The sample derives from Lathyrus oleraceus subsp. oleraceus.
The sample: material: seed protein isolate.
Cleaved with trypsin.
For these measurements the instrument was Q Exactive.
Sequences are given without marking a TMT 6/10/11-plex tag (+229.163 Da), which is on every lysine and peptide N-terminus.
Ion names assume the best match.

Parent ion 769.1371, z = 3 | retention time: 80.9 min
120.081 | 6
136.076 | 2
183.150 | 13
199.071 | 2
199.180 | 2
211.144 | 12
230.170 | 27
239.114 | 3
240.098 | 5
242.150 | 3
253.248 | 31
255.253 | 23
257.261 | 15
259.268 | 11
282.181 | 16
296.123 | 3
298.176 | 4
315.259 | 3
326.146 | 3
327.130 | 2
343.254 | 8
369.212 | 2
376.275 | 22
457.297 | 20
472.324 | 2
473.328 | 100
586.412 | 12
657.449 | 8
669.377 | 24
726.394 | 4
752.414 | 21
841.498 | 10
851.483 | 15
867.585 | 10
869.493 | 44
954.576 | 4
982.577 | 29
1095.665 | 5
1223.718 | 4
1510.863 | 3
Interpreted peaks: [(183.150, "int(PL-CO)"), (211.144, "int(PL)"), (230.170, "whole tag"), (242.150, "int(LQ)"), (282.181, "int(PLA)"), (298.176, "int(SPL)"), (315.259, "a1"), (327.130, "int(NPD)"), (343.254, "b1"), (369.212, "int(SPLA)"), (376.275, "y1"), (457.297, "b2"), (473.328, "y2"), (586.412, "y3"), (657.449, "y4"), (669.377, "b4"), (752.414, "b5-H2O"), (841.498, "a6"), (851.483, "b6-H2O"), (867.585, "y6"), (869.493, "b6"), (954.576, "a7"), (982.577, "b7"), (1095.665, "b8"), (1223.718, "b9")]
Peptide call: LNPDTVLLQQSPLALPK
Estimated probability: 99%
Not ruled out: none in contention
Mass error: +3.1 ppm | Intensity explained: 78% | Backbone bonds with an ion: 12 of 16 | Species: Pisum sativum | Residues the ladder does not order: P3-D4, T5-V6, Q10-S11, P12-L13